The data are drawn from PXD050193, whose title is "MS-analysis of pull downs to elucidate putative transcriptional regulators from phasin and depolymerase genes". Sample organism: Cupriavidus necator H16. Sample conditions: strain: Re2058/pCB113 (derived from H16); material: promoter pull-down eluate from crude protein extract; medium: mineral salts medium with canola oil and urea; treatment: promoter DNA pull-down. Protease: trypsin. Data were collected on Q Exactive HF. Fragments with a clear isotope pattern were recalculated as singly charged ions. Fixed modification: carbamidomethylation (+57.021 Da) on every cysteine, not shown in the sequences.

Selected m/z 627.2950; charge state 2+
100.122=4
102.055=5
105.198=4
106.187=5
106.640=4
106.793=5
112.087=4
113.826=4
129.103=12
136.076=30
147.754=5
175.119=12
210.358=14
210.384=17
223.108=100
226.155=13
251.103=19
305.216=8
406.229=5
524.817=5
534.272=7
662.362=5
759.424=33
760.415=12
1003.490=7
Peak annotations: y1 = 175.119; y4 = 534.272; y5 = 662.362; y6 = 759.424; y8 = 1003.490; b2 = 251.103; a2 = 223.108; internal PK = 226.155; imm. E = 102.055; imm. R-NH3 = 112.087; imm. Y = 136.076
Shortlist:
  SYEDPKEVMR: 99%
PTMs: none
Theoretical neutral mass: 1252.5758 Da
Precursor mass error: -0.3 ppm
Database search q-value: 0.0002
Protein match: Trigger factor (tig, Q0KBK5)
Measured neutral mass: 1252.575 Da